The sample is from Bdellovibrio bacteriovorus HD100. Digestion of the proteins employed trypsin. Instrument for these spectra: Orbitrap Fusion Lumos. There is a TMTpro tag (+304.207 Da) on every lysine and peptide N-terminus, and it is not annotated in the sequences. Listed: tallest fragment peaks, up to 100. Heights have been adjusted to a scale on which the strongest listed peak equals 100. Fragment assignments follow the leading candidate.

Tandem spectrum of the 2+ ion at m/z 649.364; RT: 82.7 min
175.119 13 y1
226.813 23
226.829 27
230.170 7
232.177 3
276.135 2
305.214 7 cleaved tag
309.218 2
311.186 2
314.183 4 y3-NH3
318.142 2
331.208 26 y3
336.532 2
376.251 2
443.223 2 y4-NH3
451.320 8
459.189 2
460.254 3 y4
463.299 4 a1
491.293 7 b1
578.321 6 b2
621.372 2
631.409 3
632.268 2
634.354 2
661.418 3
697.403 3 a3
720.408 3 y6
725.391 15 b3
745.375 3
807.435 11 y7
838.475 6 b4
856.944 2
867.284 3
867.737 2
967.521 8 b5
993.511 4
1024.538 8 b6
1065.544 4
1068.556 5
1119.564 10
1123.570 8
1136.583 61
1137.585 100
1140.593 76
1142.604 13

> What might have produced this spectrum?
WSFLEGVR
Certainty: secure, 99%
Alternative assignments: -

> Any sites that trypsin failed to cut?
Count: 0.

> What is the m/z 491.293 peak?
Assignment for m/z 491.293: b1, i.e. the first residue (W), charge 1+.